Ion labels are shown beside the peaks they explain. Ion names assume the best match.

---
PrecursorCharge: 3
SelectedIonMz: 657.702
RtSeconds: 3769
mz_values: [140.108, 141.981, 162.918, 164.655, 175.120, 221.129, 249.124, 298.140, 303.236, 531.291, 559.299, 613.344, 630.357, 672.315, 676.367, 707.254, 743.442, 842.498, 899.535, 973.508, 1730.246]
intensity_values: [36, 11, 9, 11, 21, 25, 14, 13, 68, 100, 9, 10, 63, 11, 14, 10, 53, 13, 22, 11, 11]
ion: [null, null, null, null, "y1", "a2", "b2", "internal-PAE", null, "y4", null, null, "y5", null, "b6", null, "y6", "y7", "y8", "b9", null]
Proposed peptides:
  TFVNITPAEVGVLVGK[+56.0262]DR, 90%
Modifications: propionylation on K16 | Chemical formula: C89H147N23O27 | Theoretical neutral mass: 1970.0837 Da | Intensity explained: 65% | Bond coverage: 9 of 17 | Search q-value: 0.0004 | Residues whose order the peaks leave open: T1-F2, V3-T6, P7-E9, G15-D17

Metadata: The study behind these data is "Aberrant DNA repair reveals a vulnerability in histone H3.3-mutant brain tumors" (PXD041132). Sampled organism(s): Homo sapiens. The protease here was trypsin. Acquired on Q Exactive HF with HCD.